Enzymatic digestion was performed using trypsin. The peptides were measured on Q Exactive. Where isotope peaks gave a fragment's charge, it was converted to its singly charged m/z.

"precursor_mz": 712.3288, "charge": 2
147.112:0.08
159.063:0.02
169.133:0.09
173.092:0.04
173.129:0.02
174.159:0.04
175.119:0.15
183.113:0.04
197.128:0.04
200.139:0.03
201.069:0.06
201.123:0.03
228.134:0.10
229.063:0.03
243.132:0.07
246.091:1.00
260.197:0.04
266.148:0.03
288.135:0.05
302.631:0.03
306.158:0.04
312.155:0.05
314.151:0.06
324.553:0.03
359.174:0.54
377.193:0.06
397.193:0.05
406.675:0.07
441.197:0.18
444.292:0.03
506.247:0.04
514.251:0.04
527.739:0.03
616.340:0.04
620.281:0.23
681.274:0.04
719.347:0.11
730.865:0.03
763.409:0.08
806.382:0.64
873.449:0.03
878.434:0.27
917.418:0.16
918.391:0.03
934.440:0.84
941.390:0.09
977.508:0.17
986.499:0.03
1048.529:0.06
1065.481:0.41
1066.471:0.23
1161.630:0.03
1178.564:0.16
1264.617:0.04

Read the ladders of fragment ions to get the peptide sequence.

Precursor record: m/z 712.3288 | charge 2+ | neutral mass 1422.643 Da.

y ladder as read from the C-terminus, with water plus a proton (19.018) as the base:
y1 175.119: +156.101 = R
y2 306.158: +131.039 = M
y3 377.193: +71.035 = A
y5 620.281: +243.088 = perhaps D + Q, or E + N, or G + W (order unknown)
y6 719.347: +99.066 = V
y7 806.382: +87.035 = S
y8 934.440: +128.058 = Q
y9 1065.481: +131.041 = M
y10 1178.564: +113.083 = L/I
Step from the final y ion to the whole peptide (MH+): 245.09 = perhaps M + N (order unknown)

Reading the b ions from the N-terminus, with a proton (1.007) as the start:
b2 246.091: +245.084 = perhaps M + N (order unknown)
b3 359.174: +113.083 = L/I

From these steps alone: {245.084}LMQSV{243.088}AMR. Leu and Ile weigh the same, so both are written L.

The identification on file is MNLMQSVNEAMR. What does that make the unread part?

The gap of 245.084 is MN, calculated 245.083.
The gap of 243.088 is NE, calculated 243.086.
Peptide mass: 1422.642 Da (calculated).

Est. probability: 99%
What each peak is: {"y1": 175.119, "internal NL-CO": 200.139, "internal NL": 228.134, "b2-NH3": 229.063, "b2": 246.091, "y2": 306.158, "b3": 359.174, "y3": 377.193, "y5": 620.281, "y6": 719.347, "y7": 806.382, "y8-NH3": 917.418, "y8": 934.440, "y9": 1065.481, "y10": 1178.564}